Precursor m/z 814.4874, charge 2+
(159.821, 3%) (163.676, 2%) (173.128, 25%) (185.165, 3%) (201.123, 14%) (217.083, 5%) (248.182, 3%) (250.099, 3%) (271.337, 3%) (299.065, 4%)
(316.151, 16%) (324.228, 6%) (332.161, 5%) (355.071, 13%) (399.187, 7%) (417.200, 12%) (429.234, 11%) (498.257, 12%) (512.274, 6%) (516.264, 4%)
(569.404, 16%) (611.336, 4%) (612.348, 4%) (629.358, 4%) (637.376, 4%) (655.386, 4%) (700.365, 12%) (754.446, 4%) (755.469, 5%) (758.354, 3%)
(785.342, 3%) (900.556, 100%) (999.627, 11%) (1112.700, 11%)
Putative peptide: TVTDVLVPSFPILVK
Conf.: good
Close rivals: none close
Modifications: none
Molecular formula: C78H130N16O21
Theoretical neutral mass: 1626.9596 Da
Error: +0.4 ppm
Explained intensity: 78%
Bonds covered: 6 of 14
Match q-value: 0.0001
Interpreted peaks:
ion	m/z
a2	173.128
b2	201.123
internal TD	217.083
internal VTD	316.151
internal PIL	324.228
internal PSF	332.161
b4-H2O	399.187
b4	417.200
internal TDVL	429.234
b5-H2O	498.257
b5	516.264
y5	569.404
b6-H2O	611.336
b6	629.358
y12-NH3++	655.386
y8	900.556
y9	999.627
y10	1112.700

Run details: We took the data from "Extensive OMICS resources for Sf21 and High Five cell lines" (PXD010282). The study covers Spodoptera frugiperda and Trichoplusia ni. Conditions of this sample: strain: High Five; material: cells; extract: tryptic peptides, high pH reversed-phase prefractionated; method: MaxQuant Andromeda peak list, HCD FTMS. The peptides result from digestion with trypsin. Fragments with a clear isotope pattern were recalculated as singly charged ions.